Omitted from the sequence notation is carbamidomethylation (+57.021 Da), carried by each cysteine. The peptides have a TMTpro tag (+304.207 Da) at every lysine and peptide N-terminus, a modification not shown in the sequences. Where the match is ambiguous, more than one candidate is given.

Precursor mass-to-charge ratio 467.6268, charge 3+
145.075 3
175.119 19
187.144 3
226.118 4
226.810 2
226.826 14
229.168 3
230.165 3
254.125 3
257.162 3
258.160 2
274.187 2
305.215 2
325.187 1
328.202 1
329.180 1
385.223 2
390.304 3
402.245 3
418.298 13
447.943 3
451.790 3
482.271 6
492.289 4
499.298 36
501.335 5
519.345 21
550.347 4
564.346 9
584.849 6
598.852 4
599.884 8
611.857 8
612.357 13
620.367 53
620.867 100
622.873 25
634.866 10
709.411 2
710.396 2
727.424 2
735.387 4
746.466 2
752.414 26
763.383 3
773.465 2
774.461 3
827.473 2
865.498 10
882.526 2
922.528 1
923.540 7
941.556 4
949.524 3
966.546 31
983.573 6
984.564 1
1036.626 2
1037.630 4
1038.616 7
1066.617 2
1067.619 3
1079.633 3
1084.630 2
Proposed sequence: ITINRPQVR [confident]
Mass error: +0.1 ppm
Matched intensity: 39%
Neutral mass: 1399.859 Da
Peak identities: 175.12 is y1, 257.16 is y2-NH3, 274.19 is y2, 305.22 is whole tag, 325.19 is PQV internal, 328.20 is y5++, 329.18 is TIN internal, 385.22 is y6++, 390.30 is a1, 402.25 is y3, 418.30 is b1, 451.79 is b5++, 482.27 is y4-NH3, 492.29 is y8++, 499.30 is y4, 501.34 is b2-H2O, 519.35 is b2, 564.35 is b7++, 746.47 is b4, 752.41 is y6-NH3, 865.50 is y7-NH3, 882.53 is y7, 966.55 is y8-NH3, 983.57 is y8

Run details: Proteolysis was carried out with trypsin. Data were collected on Orbitrap Fusion Lumos.